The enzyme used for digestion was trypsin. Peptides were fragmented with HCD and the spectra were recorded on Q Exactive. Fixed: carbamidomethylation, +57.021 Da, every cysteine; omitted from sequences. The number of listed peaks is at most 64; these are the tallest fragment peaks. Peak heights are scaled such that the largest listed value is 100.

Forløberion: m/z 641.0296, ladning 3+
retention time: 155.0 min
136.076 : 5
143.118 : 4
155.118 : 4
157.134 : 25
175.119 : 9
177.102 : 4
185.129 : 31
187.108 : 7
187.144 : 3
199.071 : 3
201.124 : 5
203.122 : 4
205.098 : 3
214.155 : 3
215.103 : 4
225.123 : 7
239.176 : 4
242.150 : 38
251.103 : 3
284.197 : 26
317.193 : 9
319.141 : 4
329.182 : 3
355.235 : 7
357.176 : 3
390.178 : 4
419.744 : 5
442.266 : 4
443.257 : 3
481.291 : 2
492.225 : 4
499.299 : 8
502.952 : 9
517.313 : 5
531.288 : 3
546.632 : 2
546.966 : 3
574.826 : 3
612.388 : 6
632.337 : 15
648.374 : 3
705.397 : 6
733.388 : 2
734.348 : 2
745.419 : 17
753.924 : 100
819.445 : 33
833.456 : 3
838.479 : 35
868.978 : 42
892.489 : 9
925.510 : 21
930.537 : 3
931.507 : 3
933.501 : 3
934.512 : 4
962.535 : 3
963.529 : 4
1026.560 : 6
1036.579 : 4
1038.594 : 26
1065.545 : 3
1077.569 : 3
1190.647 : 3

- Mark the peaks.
  y1 +R 175.119, y3 +AA 317.193, y5 +VD 531.288, y6 +T 632.337, y7 +T 733.388, y10 +PPV 1026.560, y12²⁺ +LR 648.374, y13²⁺ +N 705.397, y14²⁺ +P 753.924, y15²⁺ +M 819.445, y15³⁺ 546.632, y16²⁺ +V 868.978, b2 +AI 185.129, b3 +V 284.197, a2 157.134, int(VD-CO) 187.108, int(VT) 201.124, int(VD) 215.103, int(VDAA) 357.176, int(PNLR) 481.291, y15³⁺+i 546.966

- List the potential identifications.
  AIVMPNLRPPVTTVDAAR (0.99)